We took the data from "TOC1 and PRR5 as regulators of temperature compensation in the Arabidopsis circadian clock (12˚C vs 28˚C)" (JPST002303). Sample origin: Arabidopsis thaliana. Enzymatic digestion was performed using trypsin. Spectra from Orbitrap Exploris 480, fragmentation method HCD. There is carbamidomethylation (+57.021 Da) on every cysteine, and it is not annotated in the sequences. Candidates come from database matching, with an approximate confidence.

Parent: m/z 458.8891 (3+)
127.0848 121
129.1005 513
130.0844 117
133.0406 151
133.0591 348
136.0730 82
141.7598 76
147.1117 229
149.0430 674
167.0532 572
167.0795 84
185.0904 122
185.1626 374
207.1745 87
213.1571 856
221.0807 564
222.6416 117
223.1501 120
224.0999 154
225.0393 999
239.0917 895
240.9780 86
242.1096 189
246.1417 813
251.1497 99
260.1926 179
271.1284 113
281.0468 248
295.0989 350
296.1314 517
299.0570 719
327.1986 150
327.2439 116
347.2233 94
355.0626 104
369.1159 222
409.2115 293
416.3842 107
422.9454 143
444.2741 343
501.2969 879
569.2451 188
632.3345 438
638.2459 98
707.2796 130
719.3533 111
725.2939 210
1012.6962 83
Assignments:
- y_1-H2O, 129.1005
- y_1-NH3, 130.0844
- imm C(cam), 133.0406
- y_1, 147.1117
- y_4²⁺, 222.6416
- internal GPS-H2O, 224.0999
- internal GPS, 242.1096
- y_5²⁺, 251.1497
- y_2, 260.1926
- b_3, 296.1314
- y_3, 347.2233
- b_4, 409.2115
- y_4, 444.2741
- y_5, 501.2969
- b_5, 569.2451
- y_6, 632.3345
- b_7-H2O, 725.2939
What it could be:
- SAHICSSMGPSIK - high
Matched intensity: 33% | Cleavages seen: 9 of 12 | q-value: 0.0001 | Measured neutral mass: 1373.645 Da